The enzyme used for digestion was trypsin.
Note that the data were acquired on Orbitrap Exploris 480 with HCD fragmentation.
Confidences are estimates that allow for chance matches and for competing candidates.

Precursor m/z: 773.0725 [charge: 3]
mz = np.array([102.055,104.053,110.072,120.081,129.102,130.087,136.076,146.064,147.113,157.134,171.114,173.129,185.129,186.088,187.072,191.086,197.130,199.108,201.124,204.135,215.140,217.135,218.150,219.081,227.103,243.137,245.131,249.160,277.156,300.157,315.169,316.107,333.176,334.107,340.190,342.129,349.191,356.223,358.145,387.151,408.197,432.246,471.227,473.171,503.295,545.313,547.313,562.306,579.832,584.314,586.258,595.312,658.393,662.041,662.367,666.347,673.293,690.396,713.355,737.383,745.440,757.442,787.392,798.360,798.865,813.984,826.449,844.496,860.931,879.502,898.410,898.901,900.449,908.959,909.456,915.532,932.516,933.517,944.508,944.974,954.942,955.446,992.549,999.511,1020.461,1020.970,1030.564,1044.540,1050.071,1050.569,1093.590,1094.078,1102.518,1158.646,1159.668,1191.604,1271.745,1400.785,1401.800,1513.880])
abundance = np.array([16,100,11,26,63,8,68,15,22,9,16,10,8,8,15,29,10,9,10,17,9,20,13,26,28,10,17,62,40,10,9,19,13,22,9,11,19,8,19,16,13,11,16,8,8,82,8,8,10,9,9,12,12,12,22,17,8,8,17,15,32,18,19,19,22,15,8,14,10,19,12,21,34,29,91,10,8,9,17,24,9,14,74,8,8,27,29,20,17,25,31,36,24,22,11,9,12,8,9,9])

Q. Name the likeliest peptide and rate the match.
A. MSDPEMILEIKDAVSIPVMAK
ID confidence: 99%

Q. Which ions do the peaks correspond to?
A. imm. E = 102.06; imm. M = 104.05; y1-H2O = 129.10; y1-NH3 = 130.09; y1 = 147.11; a2 = 191.09; y2-NH3 = 201.12; y2 = 218.15; b2 = 219.08; internal KDA = 315.17; b3 = 334.11; internal DPE = 342.13; y3 = 349.19; internal PEM = 358.15; internal PEMI = 471.23; internal DPEM = 473.17; y5 = 545.31; y11++ = 579.83; internal PEMIL = 584.31; y6 = 658.39; internal PEMILE = 713.36; y7 = 745.44; y14++ = 757.44; y15++ = 813.98; y8 = 844.50; y16++ = 879.50; y9 = 915.53; y18++ = 992.55; y10 = 1030.56; y19++ = 1050.07; y19++ isotope = 1050.57; y20++ = 1093.59; y11 = 1158.65; y12 = 1271.75; y13 = 1400.79; y13 isotope = 1401.80; y14 = 1513.88

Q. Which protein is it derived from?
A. Pyridoxal 5'-phosphate synthase subunit PdxS (pdxS, Q6M115, Methanococcus maripaludis), residues 61 to 81.